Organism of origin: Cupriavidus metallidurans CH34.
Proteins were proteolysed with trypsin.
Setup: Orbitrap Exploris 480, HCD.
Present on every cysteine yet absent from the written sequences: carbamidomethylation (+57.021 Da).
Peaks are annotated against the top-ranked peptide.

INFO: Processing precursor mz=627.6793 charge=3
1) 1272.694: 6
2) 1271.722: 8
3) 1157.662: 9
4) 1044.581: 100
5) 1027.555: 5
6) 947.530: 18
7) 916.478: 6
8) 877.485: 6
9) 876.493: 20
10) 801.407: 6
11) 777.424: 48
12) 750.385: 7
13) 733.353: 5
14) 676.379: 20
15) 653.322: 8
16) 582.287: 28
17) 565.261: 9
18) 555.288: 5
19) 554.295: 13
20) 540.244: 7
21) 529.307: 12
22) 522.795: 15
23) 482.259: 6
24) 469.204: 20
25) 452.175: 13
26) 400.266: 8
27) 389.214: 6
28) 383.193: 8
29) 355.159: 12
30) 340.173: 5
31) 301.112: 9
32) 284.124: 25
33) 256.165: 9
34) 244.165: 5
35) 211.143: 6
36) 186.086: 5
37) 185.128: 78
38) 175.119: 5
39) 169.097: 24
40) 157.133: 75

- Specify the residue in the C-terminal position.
  It is lysine (K).

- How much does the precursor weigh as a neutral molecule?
  In daltons, 1880.016, from (m/z − 1.00728) × 3.

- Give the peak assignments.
  y2 +PK	244.165
y3 +R	400.266
y4 +E	529.307
y5 +F	676.379
y6 +T	777.424
y6++	389.214
y7 +V	876.493
y8 +A	947.530
y9 +P	1044.581
y9++	522.795
y10 +L	1157.662
b2 +AL	185.128
b3 +A	256.165
y9-NH3	1027.555
a2	157.133
int AP	169.097
int AN	186.086
int LP	211.143
int PAD	284.124
int DAN	301.112
int APAD	355.159
int PADAN	469.204
int PADANL	582.287

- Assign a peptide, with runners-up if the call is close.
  {"ALAPADANLPAVTFERPK": "confident, 99%"}

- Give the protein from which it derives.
  Arginine--tRNA ligase (argS, Q1LS94), residues 19 to 36.

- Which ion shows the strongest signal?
  The ion at m/z 1044.581 is y9, corresponding to the last 9 residues (PAVTFERPK), charge 1+.

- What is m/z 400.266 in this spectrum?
  m/z 400.266: y3, the last 3 residues (RPK), charge 1+.